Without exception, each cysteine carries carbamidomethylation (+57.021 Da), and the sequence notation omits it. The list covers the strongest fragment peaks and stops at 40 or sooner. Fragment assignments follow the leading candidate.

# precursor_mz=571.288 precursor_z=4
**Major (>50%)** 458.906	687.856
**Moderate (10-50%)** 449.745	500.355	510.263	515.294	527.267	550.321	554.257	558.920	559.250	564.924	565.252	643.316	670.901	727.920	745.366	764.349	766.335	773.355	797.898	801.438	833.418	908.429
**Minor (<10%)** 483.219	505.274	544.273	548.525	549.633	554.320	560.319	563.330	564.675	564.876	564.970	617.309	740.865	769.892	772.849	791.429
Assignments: 687.86 (y11 2+), 458.91 (y11 3+), 797.90 (y13 2+), 833.42 (y14 2+), 617.31 (b5), 745.37 (b7), 908.43 (b8), 559.25 (b10-NH3 2+)
Sequences that fit:
* RLM[+15.9949]AEAGYPEESCKRVEKL | 60%

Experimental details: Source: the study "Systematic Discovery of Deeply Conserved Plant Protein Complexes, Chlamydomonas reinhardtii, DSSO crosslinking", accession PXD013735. Sampled organism(s): Chlamydomonas reinhardtii. Enzyme used for proteolysis: chymotrypsin. Setup: Orbitrap Fusion Lumos, CID.